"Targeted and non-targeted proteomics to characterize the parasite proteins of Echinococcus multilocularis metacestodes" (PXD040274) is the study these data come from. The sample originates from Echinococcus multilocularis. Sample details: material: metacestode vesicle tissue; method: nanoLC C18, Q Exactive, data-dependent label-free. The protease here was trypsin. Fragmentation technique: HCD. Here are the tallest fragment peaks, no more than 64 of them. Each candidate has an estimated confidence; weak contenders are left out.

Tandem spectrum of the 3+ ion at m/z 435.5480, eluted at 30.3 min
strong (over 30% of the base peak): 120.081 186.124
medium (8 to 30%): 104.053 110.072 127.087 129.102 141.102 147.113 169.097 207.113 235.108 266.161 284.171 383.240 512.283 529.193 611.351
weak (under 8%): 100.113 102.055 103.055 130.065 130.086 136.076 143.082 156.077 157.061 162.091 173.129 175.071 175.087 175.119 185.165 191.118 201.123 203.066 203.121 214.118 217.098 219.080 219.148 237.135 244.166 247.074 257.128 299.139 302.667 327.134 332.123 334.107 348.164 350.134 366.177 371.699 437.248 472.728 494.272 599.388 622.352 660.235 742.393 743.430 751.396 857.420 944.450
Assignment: NVFSDMVEVHK (confidence 99%)
Modified residues: none
Theoretical neutral mass: 1303.6231 Da
Bonds covered: 9 of 10
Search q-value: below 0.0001
Organism: Echinococcus multilocularis
Precursor neutral mass: 1303.622 Da
Order not shown by the fragments: N1-V2
Identified fragments: 120.081 imm. F | 186.124 a2 | 110.072 imm. H | 235.108 int(FS) | 284.171 y2 | 207.113 int(FS-CO) | 104.053 imm. M | 129.102 y1-H2O | 512.283 y4 | 266.161 y2-H2O | 611.351 y5 | 147.113 y1 | 383.240 y3 | 214.118 b2 | 350.134 int(FSD) | 237.135 int(VH) | 857.420 y7 | 130.086 y1-NH3 | 366.177 int(EVH) | 944.450 y8 | 742.393 y6 | 494.272 y4-H2O | 332.123 int(FSD-H2O) | 472.728 y8²⁺ | 102.055 imm. E | 217.098 int(FS-H2O) | 203.066 int(SD) | 219.080 int(DM-CO) | 348.164 int(EVH-H2O) | 175.071 int(SD-CO) | 371.699 y6²⁺ | 334.107 int(SDM) | 247.074 int(DM)